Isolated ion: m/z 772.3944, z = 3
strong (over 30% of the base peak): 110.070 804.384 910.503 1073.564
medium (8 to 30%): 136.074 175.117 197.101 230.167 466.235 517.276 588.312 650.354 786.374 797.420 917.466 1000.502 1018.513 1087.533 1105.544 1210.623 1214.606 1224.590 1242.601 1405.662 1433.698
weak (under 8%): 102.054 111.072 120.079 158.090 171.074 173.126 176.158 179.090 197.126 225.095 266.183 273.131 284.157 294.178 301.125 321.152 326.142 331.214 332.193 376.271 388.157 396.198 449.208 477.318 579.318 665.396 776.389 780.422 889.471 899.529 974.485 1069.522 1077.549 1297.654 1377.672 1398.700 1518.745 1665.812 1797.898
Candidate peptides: {"(tmt)-TGEAESITSHYLFALGAYR": "99%"}
Elemental formula: C102[13C]4H160N25[15N]O32
Share of listed intensity explained: 88%
Cleavages seen: 14 of 18
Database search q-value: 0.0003
From protein: ER lumen protein-retaining receptor (NEMVEDRAFT_v1g236409, A7RJJ4)
Precursor neutral mass: 2314.161 Da
Order taken from the database: G2-E3, E5-S6, G16-Y18
Assignments: imm E at 102.05; imm H at 110.07; imm H isotope at 111.07; imm F at 120.08; imm Y at 136.07; y1-NH3 at 158.09; y1 at 175.12; internal-SH-CO at 197.10; internal-SH at 225.10; tag ion at 230.17; internal-HY-CO at 273.13; internal-HY at 301.13; y2-NH3 at 321.15; internal-TSH at 326.14; b1 at 331.21; internal-LFA at 332.19; internal-SHY at 388.16; y4-NH3 at 449.21; y4 at 466.24; b3 at 517.28; y5 at 579.32; b4 at 588.31; y6 at 650.35; a6 at 776.39; b6-H2O at 786.37; y7 at 797.42; b6 at 804.38; a7 at 889.47; y8 at 910.50; b7 at 917.47; b8-H2O at 1000.50; b8 at 1018.51; y9 at 1073.56; a9 at 1077.55; b9-H2O at 1087.53; b9 at 1105.54; y10 at 1210.62; a10 at 1214.61; b10-H2O at 1224.59; b10 at 1242.60; y11 at 1297.65; a11 at 1377.67; y12 at 1398.70; b11 at 1405.66; b12 at 1518.75; b13 at 1665.81

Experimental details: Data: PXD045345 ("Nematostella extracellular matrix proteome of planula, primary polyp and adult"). Organism of origin: Nematostella vectensis. The sample: material: decellularized mesoglea (extracellular matrix). Proteins were digested with trypsin. The mass spectrometer was Q Exactive.